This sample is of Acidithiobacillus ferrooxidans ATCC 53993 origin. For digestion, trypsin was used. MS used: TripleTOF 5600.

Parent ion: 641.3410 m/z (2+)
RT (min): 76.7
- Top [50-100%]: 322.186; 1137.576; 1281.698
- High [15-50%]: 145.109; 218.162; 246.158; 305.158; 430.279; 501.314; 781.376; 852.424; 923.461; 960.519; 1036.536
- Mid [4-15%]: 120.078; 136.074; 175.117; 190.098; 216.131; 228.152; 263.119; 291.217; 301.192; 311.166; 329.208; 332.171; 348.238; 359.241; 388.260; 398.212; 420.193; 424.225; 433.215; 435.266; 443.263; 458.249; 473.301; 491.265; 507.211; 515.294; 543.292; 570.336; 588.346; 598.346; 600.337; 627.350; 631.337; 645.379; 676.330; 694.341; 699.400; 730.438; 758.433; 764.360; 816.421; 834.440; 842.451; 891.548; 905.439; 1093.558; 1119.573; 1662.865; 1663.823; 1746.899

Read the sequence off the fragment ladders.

With m/z 641.3410 and charge 2+, the precursor has a neutral mass of 1280.667 Da.

y ladder as read from the C-terminus, with water plus a proton (19.018) as the base:
y1 175.117: +156.099 = R
y2 322.186: +147.069 = F
y 694.341: +372.155 = tentatively W + W
y 781.376: +87.035 = S
y 852.424: +71.048 = A
y 923.461: +71.037 = A
y 1036.536: +113.075 = L/I
Subtracting the last y ion from MH+: 245.14 = T with the terminal +144.10

b ladder, starting at 1.007 for a proton, read from the N-terminus:
b1 246.158: +245.151 = T with the terminal +144.10
b2 359.241: +113.083 = L/I
b3 430.279: +71.038 = A
b4 501.314: +71.035 = A
b5 588.346: +87.032 = S
b6 645.379: +57.033 = G
b 960.519: +315.140 = a mass that would fit E + W
Taking water and the last b ion from MH+ leaves 303.15 = a mass that would fit M(+15.99) + R

From these steps alone: [iTRAQ4plex]-TLAASG(315.140 Da)FR. Mass does not tell L from I, so L stands for either.

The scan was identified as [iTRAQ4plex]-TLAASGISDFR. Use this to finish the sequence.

315.140 = ISD (calculated 315.143)
The peptide's calculated mass is 1280.685 Da.

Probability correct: 0.99
Peak labels: 120.078: immonium F | 145.109: cleaved tag | 175.117: y1 | 218.162: a1 | 246.158: b1 | 305.158: y2-NH3 | 322.186: y2 | 359.241: b2 | 420.193: y3-NH3 | 430.279: b3 | 501.314: b4 | 507.211: y4-NH3 | 570.336: b5-H2O | 588.346: b5 | 627.350: b6-H2O | 645.379: b6 | 676.330: y6-H2O | 694.341: y6 | 764.360: y7-NH3 | 781.376: y7 | 852.424: y8 | 905.439: y9-H2O | 923.461: y9 | 960.519: b9 | 1036.536: y10